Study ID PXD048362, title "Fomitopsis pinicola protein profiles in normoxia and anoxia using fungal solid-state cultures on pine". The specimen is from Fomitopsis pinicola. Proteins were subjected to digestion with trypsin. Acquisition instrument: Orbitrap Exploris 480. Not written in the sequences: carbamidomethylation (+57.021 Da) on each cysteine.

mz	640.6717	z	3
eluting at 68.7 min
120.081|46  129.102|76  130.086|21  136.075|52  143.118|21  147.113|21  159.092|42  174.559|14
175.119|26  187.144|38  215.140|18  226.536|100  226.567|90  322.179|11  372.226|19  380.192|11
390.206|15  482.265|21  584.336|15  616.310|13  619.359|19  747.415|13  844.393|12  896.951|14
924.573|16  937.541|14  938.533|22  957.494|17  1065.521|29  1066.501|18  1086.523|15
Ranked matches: {"KAGLVDHLEIYYNAWK": "fairly confident"}
Mods: none; Theoretical neutral mass: 1918.9941 Da; Error: -0.4 ppm; Explained intensity: 41%
Marked peaks: 129.10: y1-H2O; 136.08: immonium Y; 120.08: b3-H2O++; 159.09: immonium W; 147.11: y1; 482.27: b9++; 130.09: y1-NH3; 957.49: y7; 584.34: b6; 1086.52: y8; 844.39: y6; 380.19: int. HLE